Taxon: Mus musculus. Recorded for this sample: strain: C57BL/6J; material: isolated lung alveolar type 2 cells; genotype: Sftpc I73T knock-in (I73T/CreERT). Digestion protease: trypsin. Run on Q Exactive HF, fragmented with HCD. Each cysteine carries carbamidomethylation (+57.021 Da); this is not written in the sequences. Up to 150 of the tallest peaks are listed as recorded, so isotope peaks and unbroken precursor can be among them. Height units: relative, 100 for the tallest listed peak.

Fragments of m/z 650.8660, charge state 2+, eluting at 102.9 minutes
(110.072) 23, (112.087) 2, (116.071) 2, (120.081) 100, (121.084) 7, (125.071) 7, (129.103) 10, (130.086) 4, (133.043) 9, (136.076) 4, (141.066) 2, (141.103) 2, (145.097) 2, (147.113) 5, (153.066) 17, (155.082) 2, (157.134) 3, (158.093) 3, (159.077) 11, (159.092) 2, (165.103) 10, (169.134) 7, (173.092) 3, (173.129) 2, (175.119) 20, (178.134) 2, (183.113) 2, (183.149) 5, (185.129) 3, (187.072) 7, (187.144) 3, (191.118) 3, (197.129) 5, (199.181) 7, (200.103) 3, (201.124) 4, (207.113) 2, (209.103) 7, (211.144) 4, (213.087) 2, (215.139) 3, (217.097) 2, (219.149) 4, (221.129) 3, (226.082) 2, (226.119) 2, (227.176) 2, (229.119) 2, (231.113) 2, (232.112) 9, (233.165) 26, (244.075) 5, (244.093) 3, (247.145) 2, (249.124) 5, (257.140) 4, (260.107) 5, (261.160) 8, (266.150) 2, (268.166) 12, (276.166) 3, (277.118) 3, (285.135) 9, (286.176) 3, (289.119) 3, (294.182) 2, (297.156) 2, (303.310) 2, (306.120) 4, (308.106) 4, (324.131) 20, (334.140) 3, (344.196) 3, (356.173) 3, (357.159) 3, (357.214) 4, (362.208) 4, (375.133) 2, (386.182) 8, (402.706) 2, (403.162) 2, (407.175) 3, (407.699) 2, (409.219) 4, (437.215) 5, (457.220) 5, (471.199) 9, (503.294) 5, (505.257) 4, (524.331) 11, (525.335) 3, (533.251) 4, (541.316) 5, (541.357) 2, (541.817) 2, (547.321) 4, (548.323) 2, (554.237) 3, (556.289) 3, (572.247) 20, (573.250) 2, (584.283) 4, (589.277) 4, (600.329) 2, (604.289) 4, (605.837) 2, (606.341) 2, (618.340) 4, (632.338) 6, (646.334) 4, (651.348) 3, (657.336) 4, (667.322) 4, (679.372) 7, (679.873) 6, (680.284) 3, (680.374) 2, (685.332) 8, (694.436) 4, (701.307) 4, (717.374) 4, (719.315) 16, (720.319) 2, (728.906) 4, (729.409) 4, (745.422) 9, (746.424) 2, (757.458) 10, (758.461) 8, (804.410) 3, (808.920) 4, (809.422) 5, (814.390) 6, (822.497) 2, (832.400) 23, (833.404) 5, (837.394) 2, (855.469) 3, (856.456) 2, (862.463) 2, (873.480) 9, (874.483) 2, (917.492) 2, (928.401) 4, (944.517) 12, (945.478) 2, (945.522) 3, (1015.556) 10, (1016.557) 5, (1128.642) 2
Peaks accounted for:
| m/z | ion |
|---|---|
| 112.087 | imm(R-NH3) |
| 145.097 | a2 |
| 155.082 | b2-H2O |
| 158.093 | y1-NH3 |
| 173.092 | b2 |
| 175.119 | y1 |
| 268.166 | b3-H2O |
| 276.166 | y2 |
| 286.176 | b3 |
| 357.214 | b4 |
| 503.294 | y4 |
| 632.338 | y5 |
| 745.422 | y6 |
| 746.424 | y6 M+1 |
| 855.469 | y7-H2O |
| 856.456 | y7-NH3 |
| 873.480 | y7 |
| 874.483 | y7 M+1 |
| 944.517 | y8 |
| 945.522 | y8 M+1 |
| 1015.556 | y9 |
| 1016.557 | y9 M+1 |
| 1128.642 | y10 |
Call: ATLAAQIENLTR
Estimated confidence: 90%
Also possible: none close
Formula: C55H97N17O19; Theoretical neutral mass: 1299.7147 Da; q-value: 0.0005; Protein: Centrosomal protein of 128 kDa (Cep128, Q8BI22)